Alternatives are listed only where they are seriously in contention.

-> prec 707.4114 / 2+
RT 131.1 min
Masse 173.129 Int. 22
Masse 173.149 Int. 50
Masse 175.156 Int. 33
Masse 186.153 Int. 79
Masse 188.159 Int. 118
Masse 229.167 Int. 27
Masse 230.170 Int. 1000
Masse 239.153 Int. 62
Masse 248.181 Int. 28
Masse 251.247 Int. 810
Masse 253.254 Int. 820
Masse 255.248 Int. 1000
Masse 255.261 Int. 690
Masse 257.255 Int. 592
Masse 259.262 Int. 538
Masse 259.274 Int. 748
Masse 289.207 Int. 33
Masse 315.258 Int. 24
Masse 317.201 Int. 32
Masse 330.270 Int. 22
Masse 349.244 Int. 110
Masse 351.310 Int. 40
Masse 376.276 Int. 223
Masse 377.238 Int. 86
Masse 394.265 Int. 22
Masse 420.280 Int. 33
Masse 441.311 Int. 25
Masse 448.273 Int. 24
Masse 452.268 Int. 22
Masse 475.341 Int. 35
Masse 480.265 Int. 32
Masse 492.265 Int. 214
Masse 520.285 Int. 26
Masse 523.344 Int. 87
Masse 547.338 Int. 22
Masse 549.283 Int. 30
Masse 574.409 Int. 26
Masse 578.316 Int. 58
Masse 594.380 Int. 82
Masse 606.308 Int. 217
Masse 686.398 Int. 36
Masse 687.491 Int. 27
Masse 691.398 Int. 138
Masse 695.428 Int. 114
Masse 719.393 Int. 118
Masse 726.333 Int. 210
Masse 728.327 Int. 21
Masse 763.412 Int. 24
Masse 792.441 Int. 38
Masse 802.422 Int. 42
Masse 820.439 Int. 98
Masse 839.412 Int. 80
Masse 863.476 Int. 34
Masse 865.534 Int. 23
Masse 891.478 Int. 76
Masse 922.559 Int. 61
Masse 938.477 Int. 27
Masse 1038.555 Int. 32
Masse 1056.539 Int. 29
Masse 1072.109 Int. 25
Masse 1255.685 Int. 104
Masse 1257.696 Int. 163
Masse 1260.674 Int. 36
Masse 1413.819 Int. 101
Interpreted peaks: y1 +K(tmt) (376.276); y2 +F (523.344); y3 +A (594.380); y4 +T (695.428); y6 +GI (865.534); y7 +G (922.559); b1 +(tmt)-F (377.238); b2 +D (492.265); b3 +G (549.283); b4 +G (606.308); b5 +I (719.393); b6 +T (820.439); b7 +A (891.478); b8 +F (1038.555); b6-H2O (802.422); a1 (349.244); a4 (578.316); a5 (691.398); a6 (792.441); a7 (863.476); parent (1413.819); tag ion (230.170)
Proposed peptides:
1) (tmt)-FDGGITAFK(tmt) | 99%
Theoretical neutral mass: 1412.8069 Da; Matched intensity: 30%; Bonds covered: 8 of 8; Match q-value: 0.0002; From protein: Vitellogenin domain-containing protein (MGAL_10B060088, A0A8B6F476); Location: 1941-1949; Organism: Mytilus galloprovincialis; Measured neutral mass: 1412.808 Da; Order taken from the database: none

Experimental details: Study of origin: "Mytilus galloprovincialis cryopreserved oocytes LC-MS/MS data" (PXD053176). Biological source: Mytilus galloprovincialis. The proteins underwent trypsin digestion. MS used: LTQ Orbitrap Elite.